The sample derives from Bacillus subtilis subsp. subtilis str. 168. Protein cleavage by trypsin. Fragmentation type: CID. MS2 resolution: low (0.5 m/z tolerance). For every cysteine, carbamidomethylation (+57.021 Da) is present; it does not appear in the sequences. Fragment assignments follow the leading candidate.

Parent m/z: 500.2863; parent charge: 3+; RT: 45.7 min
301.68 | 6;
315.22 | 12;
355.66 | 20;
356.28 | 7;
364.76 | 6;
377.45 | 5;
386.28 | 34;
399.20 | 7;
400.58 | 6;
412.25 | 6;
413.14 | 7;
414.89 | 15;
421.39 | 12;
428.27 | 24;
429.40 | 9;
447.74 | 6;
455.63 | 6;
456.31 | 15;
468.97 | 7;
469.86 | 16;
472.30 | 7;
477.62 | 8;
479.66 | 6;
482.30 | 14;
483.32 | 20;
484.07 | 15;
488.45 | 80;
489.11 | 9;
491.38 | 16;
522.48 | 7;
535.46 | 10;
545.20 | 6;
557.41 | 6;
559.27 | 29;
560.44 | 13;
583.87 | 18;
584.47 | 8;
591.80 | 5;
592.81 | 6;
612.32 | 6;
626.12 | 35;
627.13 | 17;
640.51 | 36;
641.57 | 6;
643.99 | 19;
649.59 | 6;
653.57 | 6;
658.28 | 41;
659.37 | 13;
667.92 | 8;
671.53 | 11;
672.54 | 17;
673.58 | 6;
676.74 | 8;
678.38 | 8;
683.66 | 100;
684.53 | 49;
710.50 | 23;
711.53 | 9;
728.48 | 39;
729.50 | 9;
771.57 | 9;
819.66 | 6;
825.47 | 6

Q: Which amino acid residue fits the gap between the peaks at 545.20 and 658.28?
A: The gap comes to 113.08. The residue that fits is leucine or isoleucine (L/I), residue mass 113.08.

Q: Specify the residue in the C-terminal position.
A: Lysine [K].

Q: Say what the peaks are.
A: y4+ 456.31, y5+ 557.41, y6+ 671.53, y7+ 728.48, y7++ 364.76, y8++ 421.39, y11++ 592.81, y12++ 649.59, b3+ 315.22, b5+ 545.20, b6+ 658.28, b7+ 771.57, b7++ 386.28, b8++ 414.89, b4-NH3+ 399.20, b6+ iso1 659.37, y7+ iso1 729.50

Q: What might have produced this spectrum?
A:
1) NSITELIGNTPIVK	near certain

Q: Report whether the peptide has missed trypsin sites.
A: None were missed.